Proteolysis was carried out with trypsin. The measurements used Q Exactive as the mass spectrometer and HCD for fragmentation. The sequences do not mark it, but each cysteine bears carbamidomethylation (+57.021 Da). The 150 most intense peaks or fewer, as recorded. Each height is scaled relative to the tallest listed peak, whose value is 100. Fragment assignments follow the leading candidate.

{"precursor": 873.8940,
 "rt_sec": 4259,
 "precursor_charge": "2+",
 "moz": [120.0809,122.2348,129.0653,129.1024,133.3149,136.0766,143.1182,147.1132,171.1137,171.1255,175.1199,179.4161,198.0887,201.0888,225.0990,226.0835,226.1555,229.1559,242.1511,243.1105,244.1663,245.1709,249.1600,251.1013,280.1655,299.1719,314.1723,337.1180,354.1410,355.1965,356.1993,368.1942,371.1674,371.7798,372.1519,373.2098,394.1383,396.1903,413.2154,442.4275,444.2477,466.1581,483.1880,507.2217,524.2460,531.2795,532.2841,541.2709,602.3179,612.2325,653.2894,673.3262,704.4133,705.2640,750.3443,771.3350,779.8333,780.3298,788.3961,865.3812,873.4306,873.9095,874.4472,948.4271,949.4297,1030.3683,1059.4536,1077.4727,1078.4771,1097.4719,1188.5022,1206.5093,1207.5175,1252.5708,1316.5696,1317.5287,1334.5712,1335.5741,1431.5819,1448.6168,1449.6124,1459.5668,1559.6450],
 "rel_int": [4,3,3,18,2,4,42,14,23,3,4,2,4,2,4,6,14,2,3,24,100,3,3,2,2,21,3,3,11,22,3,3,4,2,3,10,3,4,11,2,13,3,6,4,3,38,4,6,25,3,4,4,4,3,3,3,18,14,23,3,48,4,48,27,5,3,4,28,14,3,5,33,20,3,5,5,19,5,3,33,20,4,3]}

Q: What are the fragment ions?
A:
129.1024: y1-H2O
143.1182: a2
147.1132: y1
171.1137: b2
201.0888: AE internal
226.1555: y2-H2O
242.1511: IQ internal
243.1105: QN internal
244.1663: y2
245.1709: y2 isotope
299.1719: b3
354.1410: NQE-H2O internal
355.1965: y3-H2O
356.1993: y3-H2O isotope
371.1674: QNQ internal
372.1519: NQE internal
373.2098: y3
396.1903: b4-NH3
413.2154: b4
444.2477: y4
524.2460: b5-NH3
531.2795: y5
532.2841: y5 isotope
541.2709: b5
602.3179: y6
653.2894: b6-NH3
779.8333: y13-H2O++
780.3298: y13-H2O++ isotope
788.3961: y7
865.3812: parent-NH3++
948.4271: y8
949.4297: y8 isotope
1059.4536: y9-H2O
1077.4727: y9
1078.4771: y9 isotope
1188.5022: y10-H2O
1206.5093: y10
1207.5175: y10 isotope
1316.5696: y11-H2O
1334.5712: y11
1335.5741: y11 isotope
1431.5819: y12-NH3
1448.6168: y12
1449.6124: y12 isotope
1559.6450: y13-NH3

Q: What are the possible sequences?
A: GIQNQEECWASAEPK, very high, 99%

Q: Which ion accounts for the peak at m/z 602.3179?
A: For m/z 602.3179, the assignment is y6: the last 6 residues (ASAEPK), charge 1+.